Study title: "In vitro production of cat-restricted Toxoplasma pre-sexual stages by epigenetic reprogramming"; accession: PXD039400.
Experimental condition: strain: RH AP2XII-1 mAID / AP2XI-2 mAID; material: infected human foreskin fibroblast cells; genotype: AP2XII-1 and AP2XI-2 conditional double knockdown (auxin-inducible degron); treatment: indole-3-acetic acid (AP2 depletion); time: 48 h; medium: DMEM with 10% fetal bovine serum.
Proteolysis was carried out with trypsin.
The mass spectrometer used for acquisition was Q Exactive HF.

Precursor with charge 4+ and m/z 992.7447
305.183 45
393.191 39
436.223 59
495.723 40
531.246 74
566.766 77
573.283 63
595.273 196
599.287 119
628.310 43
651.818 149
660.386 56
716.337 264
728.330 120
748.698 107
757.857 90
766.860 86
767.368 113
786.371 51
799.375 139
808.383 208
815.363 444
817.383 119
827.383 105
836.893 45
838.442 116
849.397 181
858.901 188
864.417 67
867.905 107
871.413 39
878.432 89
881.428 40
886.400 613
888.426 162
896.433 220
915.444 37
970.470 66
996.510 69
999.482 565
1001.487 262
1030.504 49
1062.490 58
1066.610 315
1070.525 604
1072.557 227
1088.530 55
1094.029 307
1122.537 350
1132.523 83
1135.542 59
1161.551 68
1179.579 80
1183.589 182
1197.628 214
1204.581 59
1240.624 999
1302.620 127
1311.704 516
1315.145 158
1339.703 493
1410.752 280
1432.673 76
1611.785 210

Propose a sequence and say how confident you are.
- TPGHPEAHYAAGIETTTGPLGQGISNAVGLALASEYMSAK, probability 0.99

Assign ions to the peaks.
y12 (1240.624); y8 (886.400); y10 (1070.525); y9 (999.482); y13 (1339.703); y7 (815.363); b23 2+ (1122.537); b22 2+ (1094.029); y14 (1410.752); b14 2+ (716.337); b20 2+ (1001.487); b18 2+ (896.433); y16 (1611.785); b16-H2O 2+ (808.383); b12 2+ (595.273); b17-H2O 2+ (858.901); y11 (1183.589); b27 2+ (1315.145); b13 2+ (651.818); b13 (1302.620); y6 (728.330); y5 (599.287); b16 2+ (817.383); b15 2+ isotope (767.368); b17 2+ (867.905); b23 3+ (748.698); b8 (827.383); b15-H2O 2+ (757.857); b15 2+ (766.860); b11 (1132.523); b11 2+ (566.766); b10 2+ (531.246); y4 (436.223); y3 (305.183); b9 2+ (495.723); b4 (393.191)

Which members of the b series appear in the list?
b4, b8, b9, b10, b11, b12, b13, b14, b15, b16, b17, b18, b20, b22, b23 and b27.

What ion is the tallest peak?
The peak at m/z 1240.624 belongs to y12, i.e. the last 12 residues (GLALASEYMSAK), charge 1+.

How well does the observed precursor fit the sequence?
The expected m/z is 992.7428, making the error +1.9 ppm.

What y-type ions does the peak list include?
y3, y4, y5, y6, y7, y8, y9, y10, y11, y12, y13, y14 and y16.